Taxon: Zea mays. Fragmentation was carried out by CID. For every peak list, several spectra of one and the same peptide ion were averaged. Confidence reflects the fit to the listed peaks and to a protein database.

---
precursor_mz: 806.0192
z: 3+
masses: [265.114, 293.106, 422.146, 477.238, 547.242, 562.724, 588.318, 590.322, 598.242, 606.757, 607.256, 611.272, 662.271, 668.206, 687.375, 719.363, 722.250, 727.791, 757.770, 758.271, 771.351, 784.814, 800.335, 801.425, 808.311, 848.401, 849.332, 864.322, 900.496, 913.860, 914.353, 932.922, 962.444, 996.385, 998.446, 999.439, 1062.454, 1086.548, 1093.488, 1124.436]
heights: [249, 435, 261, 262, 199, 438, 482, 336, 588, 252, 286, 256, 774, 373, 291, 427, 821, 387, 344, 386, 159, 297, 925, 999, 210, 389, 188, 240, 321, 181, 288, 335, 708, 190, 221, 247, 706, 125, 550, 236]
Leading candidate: YEEMDKEAQAQMNEELSGWK
Confidence: near certain, 99%
Other candidates: none
PTMs: none | Share of listed intensity explained: 63% | Stretches of unproven order: Y1-E2, M4-D5, K6-A8, S17-K20
Ions assigned: a2+ = 265.114, b2+ = 293.106, b3+ = 422.146, y4+ = 477.238, y9++ = 547.242, b9++ = 562.724, y5+ = 590.322, b10++ = 598.242, y10++ = 611.272, b11++ = 662.271, b5+ = 668.206, y6+ = 719.363, b12++ = 727.791, b13++ = 784.814, prec-NH3+++ = 800.335, y7+ = 848.401, b14++ = 849.332, b15++ = 913.860, b15++ isotope = 914.353, y8+ = 962.444, b8+ = 996.385, y18++ = 1062.454, y9+ = 1093.488, b9+ = 1124.436